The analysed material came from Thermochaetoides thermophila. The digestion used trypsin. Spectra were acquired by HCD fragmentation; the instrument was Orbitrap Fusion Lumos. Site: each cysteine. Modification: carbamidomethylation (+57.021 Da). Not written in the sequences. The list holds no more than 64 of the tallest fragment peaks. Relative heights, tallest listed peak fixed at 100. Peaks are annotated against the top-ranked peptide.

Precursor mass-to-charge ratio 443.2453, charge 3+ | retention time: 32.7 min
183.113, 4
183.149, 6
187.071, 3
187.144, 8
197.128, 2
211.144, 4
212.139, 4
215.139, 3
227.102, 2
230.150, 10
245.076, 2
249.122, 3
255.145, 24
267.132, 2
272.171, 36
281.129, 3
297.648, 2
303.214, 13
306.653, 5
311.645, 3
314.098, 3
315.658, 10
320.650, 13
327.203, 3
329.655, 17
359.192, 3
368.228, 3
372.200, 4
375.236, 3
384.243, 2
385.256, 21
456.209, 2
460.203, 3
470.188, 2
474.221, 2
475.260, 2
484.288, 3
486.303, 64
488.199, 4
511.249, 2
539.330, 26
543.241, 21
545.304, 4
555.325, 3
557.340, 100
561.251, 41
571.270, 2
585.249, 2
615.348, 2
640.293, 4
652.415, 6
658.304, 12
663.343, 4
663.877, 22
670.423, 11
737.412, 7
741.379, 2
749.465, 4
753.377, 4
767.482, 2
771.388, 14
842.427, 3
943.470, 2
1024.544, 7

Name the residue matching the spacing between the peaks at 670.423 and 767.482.
The interval measures 97.059 and matches proline (P), residue mass 97.053.

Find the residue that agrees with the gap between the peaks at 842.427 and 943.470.
It works out to 101.043, which fits threonine (T) (residue mass 101.048).

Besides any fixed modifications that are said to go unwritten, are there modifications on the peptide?
Modifications to report: none.

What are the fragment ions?
272.171 -> y(2) +PR | 385.256 -> y(3) +L | 486.303 -> y(4) +T | 557.340 -> y(5) +A | 670.423 -> y(6) +L | 767.482 -> y(7) +P | 384.243 -> y(7)++ | 230.150 -> b(2) +TK | 359.192 -> b(3) +E | 474.221 -> b(4) +D | 561.251 -> b(5) +S | 281.129 -> b(5)++ | 658.304 -> b(6) +P | 329.655 -> b(6)++ | 771.388 -> b(7) +L | 842.427 -> b(8) +A | 943.470 -> b(9) +T | 255.145 -> y(2)-NH3 | 368.228 -> y(3)-NH3 | 539.330 -> y(5)-H2O | 652.415 -> y(6)-H2O | 327.203 -> y(6)-NH3++ | 749.465 -> y(7)-H2O | 375.236 -> y(7)-H2O++ | 212.139 -> b(2)-H2O | 456.209 -> b(4)-H2O | 543.241 -> b(5)-H2O | 640.293 -> b(6)-H2O | 320.650 -> b(6)-H2O++ | 753.377 -> b(7)-H2O | 183.149 -> internal PL-CO | 187.144 -> internal TL-CO | 197.128 -> internal TL-H2O | 211.144 -> internal PL | 215.139 -> internal TL | 245.076 -> internal ED | 460.203 -> internal KEDS

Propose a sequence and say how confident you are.
TKEDSPLATLPR
Confidence in the match: secure, 99%
Lower-ranked matches: none found

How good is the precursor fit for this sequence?
The deviation from the calculated m/z of 443.2454 is -0.2 ppm.

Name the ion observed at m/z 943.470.
m/z 943.470 corresponds to b(9), i.e. the first 9 residues (TKEDSPLAT), charge 1+.